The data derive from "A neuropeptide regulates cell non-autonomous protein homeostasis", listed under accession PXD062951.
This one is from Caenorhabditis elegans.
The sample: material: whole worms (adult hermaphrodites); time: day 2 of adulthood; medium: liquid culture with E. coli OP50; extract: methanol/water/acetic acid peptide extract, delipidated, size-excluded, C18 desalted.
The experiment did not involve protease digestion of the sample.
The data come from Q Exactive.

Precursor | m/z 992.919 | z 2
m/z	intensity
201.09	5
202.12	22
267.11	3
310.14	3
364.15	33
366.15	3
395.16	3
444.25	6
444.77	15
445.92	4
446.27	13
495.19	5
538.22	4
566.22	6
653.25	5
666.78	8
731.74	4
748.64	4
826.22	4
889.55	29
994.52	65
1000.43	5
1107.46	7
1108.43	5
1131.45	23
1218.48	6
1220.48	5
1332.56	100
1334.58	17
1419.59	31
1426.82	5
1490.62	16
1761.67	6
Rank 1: AEYMASPQGGDNFHFMPS-(amid)
Est. probability: 90%
Chemical formula: C87H121N23O27S2 | Matched intensity: 52% | Bond coverage: 7 of 17 | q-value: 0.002 | Species: Caenorhabditis elegans | Order not shown by the fragments: A1-E2, P7-Q8, G9-M16, P17-S18
Assigned peaks: 202.12 -> y2+ | 1107.46 -> y10+ | 1332.56 -> y12+ | 666.78 -> y12++ | 1419.59 -> y13+ | 1490.62 -> y14+ | 201.09 -> b2+ | 364.15 -> b3+ | 495.19 -> b4+ | 566.22 -> b5+ | 653.25 -> b6+ | 1218.48 -> y11-NH3+